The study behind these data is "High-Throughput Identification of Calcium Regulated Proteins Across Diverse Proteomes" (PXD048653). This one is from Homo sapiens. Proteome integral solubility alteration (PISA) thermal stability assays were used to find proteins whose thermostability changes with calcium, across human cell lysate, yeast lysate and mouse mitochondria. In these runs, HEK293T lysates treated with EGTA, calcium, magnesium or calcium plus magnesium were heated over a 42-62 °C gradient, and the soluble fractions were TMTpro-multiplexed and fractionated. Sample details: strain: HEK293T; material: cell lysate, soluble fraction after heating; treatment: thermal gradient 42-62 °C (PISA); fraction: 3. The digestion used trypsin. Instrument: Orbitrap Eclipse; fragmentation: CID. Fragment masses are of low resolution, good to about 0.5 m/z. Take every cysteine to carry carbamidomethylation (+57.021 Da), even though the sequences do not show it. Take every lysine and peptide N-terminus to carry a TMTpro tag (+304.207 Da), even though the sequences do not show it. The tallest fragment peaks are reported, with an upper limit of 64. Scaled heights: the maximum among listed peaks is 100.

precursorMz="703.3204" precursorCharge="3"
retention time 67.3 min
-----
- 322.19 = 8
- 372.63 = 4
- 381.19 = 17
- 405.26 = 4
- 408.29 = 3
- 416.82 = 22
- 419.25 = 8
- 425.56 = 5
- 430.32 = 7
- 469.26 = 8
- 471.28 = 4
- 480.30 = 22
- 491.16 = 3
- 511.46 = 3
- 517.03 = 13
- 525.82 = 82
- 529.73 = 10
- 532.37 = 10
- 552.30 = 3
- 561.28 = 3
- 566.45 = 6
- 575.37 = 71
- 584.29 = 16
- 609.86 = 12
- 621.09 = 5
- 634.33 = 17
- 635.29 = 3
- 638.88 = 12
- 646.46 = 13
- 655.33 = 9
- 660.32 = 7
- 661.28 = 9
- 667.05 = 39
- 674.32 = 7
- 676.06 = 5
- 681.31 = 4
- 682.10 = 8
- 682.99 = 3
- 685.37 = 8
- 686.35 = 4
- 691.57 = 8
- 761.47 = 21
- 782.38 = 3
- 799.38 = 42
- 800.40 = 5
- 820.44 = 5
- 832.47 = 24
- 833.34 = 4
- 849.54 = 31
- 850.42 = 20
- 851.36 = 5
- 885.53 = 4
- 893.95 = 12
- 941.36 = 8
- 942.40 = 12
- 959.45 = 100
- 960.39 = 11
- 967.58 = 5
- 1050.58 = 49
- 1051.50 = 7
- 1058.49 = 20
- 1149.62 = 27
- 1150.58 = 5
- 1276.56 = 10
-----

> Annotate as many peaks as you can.
* 322.19 = y2
* 469.26 = y3
* 584.29 = y4
* 799.38 = y6
* 959.45 = y7
* 480.30 = y7 2+
* 1058.49 = y8
* 529.73 = y8 2+
* 1276.56 = y9
* 638.88 = y9 2+
* 674.32 = y10 2+
* 419.25 = b1
* 532.37 = b2
* 646.46 = b3
* 761.47 = b4
* 832.47 = b5
* 416.82 = b5 2+
* 1050.58 = b6
* 525.82 = b6 2+
* 1149.62 = b7
* 575.37 = b7 2+
* 655.33 = b8 2+
* 820.44 = b11 2+
* 893.95 = b12 2+
* 967.58 = b13 2+
* 681.31 = y5-NH3
* 782.38 = y6-NH3
* 941.36 = y7-H2O
* 942.40 = y7-NH3
* 471.28 = y7-H2O 2+
* 800.40 = y6 13C
* 833.34 = b5 13C
* 960.39 = y7 13C
* 1051.50 = b6 13C
* 1150.58 = b7 13C

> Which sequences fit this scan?
* NINDAW[+31.9898]VCTNDM[+15.9949]FR (confidence 90%)

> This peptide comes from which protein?
Nuclear transport factor 2 (NUTF2, P61970), residues 107 to 120.

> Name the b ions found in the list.
b1, b2, b3, b4, b5, b6, b7, b8, b11, b12 and b13.

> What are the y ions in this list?
y2, y3, y4, y6, y7, y8, y9 and y10.

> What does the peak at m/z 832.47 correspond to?
m/z 832.47 is identified as b5, representing the first 5 residues (NINDA), charge 1+.